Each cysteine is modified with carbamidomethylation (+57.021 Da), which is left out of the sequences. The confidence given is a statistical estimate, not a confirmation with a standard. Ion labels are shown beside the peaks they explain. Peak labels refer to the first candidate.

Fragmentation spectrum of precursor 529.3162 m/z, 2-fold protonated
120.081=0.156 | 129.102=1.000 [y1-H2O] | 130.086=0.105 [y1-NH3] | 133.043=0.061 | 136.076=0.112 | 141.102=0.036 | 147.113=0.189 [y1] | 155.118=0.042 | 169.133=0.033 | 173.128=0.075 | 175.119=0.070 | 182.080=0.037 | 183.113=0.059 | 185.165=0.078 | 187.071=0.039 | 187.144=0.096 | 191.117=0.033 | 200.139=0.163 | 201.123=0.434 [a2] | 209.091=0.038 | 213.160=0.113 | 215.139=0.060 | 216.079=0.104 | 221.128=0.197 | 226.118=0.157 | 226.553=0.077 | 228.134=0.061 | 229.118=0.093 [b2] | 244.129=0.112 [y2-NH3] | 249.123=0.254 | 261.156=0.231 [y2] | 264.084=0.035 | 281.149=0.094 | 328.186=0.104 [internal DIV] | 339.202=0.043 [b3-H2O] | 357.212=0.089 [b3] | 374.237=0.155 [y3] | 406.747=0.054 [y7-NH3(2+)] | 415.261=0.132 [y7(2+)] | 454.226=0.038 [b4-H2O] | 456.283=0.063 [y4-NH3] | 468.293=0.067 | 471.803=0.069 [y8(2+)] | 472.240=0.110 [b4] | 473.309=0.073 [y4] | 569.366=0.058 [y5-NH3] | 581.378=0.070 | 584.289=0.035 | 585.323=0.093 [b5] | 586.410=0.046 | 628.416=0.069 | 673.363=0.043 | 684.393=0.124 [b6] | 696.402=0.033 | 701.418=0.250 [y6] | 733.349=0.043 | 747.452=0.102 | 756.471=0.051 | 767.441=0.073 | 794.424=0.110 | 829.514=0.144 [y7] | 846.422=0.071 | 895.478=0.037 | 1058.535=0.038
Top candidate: DLKDIVLNK
ID confidence: secure, 99%
Molecular formula: C47H84N12O15 | Calculated monoisotopic mass: 1056.6179 Da | Error: -0.1 ppm | Matched intensity: 54% | Bond coverage: 8 of 8 | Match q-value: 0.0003 | Protein: Fibronectin type-III domain-containing protein (Ferpe_1845, H9UEF3) | Residues: 961-969 | Observed mass: 1056.618 Da
Probable second peptide in the scan: CMADLPVPR [z=2] - y1 175.119, y4 468.293, y5 581.378, y6 696.402, y7 767.441

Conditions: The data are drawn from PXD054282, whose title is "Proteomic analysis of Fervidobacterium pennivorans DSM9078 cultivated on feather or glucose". The sample was taken from Fervidobacterium pennivorans DSM 9078. The sample: strain: DSM 9078; genome: CP003260. Digestion protease: trypsin. Recorded on Orbitrap Exploris 480.